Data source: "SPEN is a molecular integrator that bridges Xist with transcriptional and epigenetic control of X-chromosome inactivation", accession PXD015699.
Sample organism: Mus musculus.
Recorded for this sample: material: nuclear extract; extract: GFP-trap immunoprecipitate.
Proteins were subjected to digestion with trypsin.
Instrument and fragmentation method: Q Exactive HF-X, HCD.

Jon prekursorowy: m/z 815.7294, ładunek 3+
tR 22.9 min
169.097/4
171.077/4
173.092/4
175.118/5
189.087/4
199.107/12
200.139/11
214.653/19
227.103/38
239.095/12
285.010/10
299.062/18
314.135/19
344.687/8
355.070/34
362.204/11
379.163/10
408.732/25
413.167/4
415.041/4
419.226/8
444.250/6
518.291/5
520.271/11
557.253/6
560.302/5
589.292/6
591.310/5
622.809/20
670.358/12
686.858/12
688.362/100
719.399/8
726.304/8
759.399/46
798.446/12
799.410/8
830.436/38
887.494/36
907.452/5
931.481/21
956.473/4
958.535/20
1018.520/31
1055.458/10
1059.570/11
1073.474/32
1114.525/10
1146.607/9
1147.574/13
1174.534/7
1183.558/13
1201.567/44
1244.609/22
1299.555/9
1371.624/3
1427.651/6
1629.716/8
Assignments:
169.10: internal-AP
171.08: internal-ST-H2O
173.09: y3-NH3(2+)
189.09: internal-ST
199.11: internal-PE-CO
200.14: b2
227.10: internal-PE
314.14: internal-SPE
344.69: y7(2+)
362.20: y3
413.17: internal-GPEE
520.27: y5
557.25: internal-PESTAA
591.31: y6
622.81: y13(2+)
670.36: y7-H2O
688.36: y7
759.40: y8
830.44: y9
931.48: y10
956.47: b9
1018.52: y11
1114.53: b11
1147.57: y12
1183.56: b12-H2O
1201.57: b12
1244.61: y13
1371.62: y15-NH3
1427.65: b14
Assignment: KAKGPEEESTGSPESTAAPASASQK
Conf.: 99%
Modifications: none
Chemical formula: C100H165N29O42
Monoisotopic mass: 2444.1667 Da
Precursor mass error: -0.1 ppm
From protein: Kinesin-like protein KIF22 (Kif22, Q3V300)
Position in protein: 396-420
Organism: Mus musculus
Precursor neutral mass: 2444.166 Da
Order taken from the database: K1-A2, K3-S9, T10-G11, S21-A22, S23-K25